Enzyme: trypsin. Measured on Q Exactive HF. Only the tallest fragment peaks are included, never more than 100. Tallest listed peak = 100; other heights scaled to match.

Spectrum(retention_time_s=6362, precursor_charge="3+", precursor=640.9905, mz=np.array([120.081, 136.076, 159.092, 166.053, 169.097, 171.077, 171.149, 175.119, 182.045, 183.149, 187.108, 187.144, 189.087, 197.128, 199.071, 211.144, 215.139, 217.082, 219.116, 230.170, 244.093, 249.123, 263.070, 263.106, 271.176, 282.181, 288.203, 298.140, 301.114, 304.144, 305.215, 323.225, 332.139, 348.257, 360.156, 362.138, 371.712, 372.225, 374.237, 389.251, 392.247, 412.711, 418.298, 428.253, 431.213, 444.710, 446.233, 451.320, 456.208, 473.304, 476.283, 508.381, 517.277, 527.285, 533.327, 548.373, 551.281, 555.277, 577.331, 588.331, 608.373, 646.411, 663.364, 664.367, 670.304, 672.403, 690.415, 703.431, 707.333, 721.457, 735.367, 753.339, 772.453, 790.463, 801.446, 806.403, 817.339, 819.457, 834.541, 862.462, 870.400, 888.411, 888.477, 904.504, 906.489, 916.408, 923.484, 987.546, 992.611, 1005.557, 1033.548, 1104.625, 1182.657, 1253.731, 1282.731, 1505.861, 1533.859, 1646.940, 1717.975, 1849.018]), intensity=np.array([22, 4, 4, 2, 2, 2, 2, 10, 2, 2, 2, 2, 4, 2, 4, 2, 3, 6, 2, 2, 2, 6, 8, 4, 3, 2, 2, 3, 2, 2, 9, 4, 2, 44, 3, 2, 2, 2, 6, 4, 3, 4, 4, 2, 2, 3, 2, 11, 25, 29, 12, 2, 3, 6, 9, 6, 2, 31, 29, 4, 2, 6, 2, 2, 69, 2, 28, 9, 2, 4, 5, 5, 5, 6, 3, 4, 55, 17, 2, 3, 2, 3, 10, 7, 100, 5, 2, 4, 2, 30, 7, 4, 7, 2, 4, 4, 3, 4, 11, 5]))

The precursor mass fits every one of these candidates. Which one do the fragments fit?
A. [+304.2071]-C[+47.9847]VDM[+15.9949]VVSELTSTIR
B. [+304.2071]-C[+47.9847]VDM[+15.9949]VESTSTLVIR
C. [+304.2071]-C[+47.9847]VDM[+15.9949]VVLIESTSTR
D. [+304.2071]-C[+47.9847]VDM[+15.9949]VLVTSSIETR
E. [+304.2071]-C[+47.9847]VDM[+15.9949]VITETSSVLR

Answer: A

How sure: high, 90%
Fragment matches: internal-VS-H2O = 169.097, internal-TS-H2O = 171.077, y1 = 175.119, internal-VS = 187.108, internal-LT-CO = 187.144, internal-TS = 189.087, internal-LT-H2O = 197.128, internal-SE-H2O = 199.071, internal-LT = 215.139, internal-SE = 217.082, internal-DM[+15.9949] = 263.070, y2-NH3 = 271.176, y2 = 288.203, intact tag = 305.215, internal-VDM[+15.9949] = 362.138, y3-NH3 = 372.225, y3 = 389.251, internal-SELT = 431.213, b1 = 456.208, y4 = 476.283, a2 = 527.285, b2 = 555.277, y5 = 577.331, b3 = 670.304, y6-H2O = 672.403, y6 = 690.415, b4-CH4SO = 753.339, y7-H2O = 801.446, b4 = 817.339, y7 = 819.457, a5 = 888.411, y8-H2O = 888.477, y8 = 906.489, b5 = 916.408, y9-H2O = 987.546, y9 = 1005.557, y10 = 1104.625